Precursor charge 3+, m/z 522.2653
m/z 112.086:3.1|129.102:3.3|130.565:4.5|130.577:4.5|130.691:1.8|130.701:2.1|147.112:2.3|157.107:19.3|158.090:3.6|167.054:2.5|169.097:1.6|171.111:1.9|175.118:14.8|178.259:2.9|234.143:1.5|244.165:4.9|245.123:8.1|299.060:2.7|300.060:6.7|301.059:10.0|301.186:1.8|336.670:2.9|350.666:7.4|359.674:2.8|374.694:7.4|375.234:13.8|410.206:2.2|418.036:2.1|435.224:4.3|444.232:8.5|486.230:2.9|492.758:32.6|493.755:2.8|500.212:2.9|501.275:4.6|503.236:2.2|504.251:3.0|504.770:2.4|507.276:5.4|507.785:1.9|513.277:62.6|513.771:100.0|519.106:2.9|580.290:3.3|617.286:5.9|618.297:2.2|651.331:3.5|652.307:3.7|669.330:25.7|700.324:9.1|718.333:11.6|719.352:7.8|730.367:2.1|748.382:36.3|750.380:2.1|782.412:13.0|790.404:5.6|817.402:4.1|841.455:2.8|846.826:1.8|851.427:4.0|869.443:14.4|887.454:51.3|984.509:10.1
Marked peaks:
y1 +K: 147.11
y2 +S: 234.14
y6: 580.29
y7 +A: 651.33
y8 +P: 748.38
y8++: 374.69
b5: 503.24
b6 +N: 617.29
b7 +T: 718.33
b7++: 359.67
b8 +V: 817.40
y1-H2O: 129.10
y8-H2O: 730.37
b7-H2O: 700.32
b7-H2O++: 350.67
Matches: {"KEGSTNTVPATSASSK": "very strong, 99%"}
PTMs: none
Molecular formula: C63H109N19O27
Error: +0.0 ppm
Intensity explained: 17%
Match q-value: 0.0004
Measured neutral mass: 1563.774 Da
Residues whose order the peaks leave open: K1-T5, T11-S14
Another precursor seems to contribute: RPASGAEISR (2+, m/z 522.28): y1 175.12, y3 375.23, b7 669.33, b8 782.41, y8 790.40, b9 869.44, y9 887.45

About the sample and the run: Sample conditions: organism: Saccharomyces cerevisiae. Digest: trypsin. Fragmentation was carried out by HCD.